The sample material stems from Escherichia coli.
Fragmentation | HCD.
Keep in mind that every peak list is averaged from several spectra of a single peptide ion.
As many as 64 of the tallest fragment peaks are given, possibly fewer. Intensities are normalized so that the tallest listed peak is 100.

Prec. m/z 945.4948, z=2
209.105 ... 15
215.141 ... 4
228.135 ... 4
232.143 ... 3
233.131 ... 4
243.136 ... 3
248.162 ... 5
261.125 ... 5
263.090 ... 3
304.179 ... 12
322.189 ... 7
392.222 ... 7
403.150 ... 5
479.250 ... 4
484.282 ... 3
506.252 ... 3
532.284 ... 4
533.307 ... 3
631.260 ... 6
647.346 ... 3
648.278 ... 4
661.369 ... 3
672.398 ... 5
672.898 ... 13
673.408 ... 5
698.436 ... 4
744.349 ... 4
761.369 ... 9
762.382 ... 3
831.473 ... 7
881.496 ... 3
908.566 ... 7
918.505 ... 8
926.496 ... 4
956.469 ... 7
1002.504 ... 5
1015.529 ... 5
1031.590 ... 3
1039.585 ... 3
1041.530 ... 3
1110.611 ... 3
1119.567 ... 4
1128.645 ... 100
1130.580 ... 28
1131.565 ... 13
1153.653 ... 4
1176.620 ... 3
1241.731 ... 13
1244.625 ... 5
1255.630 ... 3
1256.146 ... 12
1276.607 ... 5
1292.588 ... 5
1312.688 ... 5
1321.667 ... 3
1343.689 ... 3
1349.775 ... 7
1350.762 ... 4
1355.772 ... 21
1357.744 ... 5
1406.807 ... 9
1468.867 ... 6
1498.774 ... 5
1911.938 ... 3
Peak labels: 232.143 (y2), 533.307 (y5), 661.369 (y6), 831.473 (y8), 918.505 (y9), 1031.590 (y10), 1128.645 (y11), 1241.731 (y12), 263.090 (b2), 403.150 (b4-H2O), 631.260 (b6-H2O), 744.349 (b7-H2O)
Candidates:
* MMSALN[Deamidated]LPLSGIQSTLGR (99%)
PTMs: deamidation on N6
Calculated monoisotopic mass: 1888.9751 Da
Share of listed intensity explained: 33%
Backbone bonds with an ion: 9 of 17
Protein's organism: Escherichia coli
Order not fixed by the main ion series: S3-N6, G11-I12, S14-L16, G17-R18